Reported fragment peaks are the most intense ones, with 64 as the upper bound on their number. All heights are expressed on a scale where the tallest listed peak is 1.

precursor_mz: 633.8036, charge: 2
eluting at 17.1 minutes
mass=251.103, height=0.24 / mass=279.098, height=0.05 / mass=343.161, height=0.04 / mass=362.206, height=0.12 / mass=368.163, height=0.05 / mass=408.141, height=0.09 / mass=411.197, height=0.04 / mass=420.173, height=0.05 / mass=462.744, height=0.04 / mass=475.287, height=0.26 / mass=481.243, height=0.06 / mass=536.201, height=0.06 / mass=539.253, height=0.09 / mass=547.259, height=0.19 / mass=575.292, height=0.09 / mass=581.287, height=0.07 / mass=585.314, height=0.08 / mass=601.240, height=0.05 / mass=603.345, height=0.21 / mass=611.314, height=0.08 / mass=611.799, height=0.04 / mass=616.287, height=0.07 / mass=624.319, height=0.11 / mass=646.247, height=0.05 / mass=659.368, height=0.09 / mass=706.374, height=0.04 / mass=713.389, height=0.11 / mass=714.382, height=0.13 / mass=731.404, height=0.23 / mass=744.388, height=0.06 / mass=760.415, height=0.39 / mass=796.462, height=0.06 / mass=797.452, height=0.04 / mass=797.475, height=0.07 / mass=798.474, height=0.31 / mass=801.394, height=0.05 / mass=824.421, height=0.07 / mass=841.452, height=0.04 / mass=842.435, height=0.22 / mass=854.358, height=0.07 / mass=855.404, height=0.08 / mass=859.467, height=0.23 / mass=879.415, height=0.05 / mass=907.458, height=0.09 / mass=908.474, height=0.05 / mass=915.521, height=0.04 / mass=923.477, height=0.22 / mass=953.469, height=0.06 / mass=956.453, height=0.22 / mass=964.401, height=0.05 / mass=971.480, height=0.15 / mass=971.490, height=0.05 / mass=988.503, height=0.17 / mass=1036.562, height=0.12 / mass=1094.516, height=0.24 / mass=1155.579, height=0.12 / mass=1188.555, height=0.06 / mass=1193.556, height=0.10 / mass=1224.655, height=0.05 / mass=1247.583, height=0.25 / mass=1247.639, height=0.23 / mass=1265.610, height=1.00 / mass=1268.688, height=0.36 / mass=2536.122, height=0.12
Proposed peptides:
1) DYEQQQINTK (prob. 99%)
Mods: none
Calculated mass: 1265.5888 Da
Precursor error: +3.0 ppm
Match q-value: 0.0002
Order not shown by the fragments: D1-Y2, N8-K10
Ions assigned:
ion	m/z
a2	251.103
b2	279.098
y3	362.206
b3	408.141
y4	475.287
b4	536.201
y5	603.345
b5-H2O	646.247
y6-H2O	713.389
y6-NH3	714.382
y6	731.404
y7-H2O	841.452
y7-NH3	842.435
y7	859.467
y8-NH3	971.480
y8	988.503

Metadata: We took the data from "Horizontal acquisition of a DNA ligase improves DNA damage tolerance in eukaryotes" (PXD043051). Sample source (organism): Adineta vaga. Digestion: trypsin. The instrument in this experiment was timsTOF Pro.